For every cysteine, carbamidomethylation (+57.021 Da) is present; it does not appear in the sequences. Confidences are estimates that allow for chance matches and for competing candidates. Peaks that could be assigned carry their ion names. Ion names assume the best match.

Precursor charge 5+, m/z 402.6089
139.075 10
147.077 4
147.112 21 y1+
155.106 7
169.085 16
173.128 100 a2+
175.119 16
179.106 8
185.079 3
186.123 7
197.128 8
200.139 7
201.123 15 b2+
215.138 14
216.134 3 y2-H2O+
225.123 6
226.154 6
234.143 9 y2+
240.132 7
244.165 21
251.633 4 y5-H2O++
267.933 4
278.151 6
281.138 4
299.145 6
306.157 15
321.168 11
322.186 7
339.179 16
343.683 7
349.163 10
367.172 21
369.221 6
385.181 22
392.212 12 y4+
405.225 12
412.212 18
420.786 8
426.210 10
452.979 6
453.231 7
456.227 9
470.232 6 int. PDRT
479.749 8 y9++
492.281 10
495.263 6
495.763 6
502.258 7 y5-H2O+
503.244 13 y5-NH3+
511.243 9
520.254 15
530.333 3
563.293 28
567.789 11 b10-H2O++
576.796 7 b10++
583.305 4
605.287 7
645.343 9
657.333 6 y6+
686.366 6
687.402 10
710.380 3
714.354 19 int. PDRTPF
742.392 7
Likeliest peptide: SLPDRTPFHTSLHQGTSK
Probability: 0.90
Runners-up: none in contention
Calculated monoisotopic mass: 2008.0126 Da
Bond coverage: 7 of 17
Stretches of unproven order: S1-L2, P3-H9, S11-L12, H13-Q14, G15-T16

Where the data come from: Organisms in this study: Macaca mulatta and Rattus norvegicus. Conditions of this sample: material: dorsolateral prefrontal cortex; time: 28.6 years of age; age group: aged; extract: heat-stable fraction, total lysate (unenriched). Digestion enzyme: trypsin. The instrument used was Q Exactive.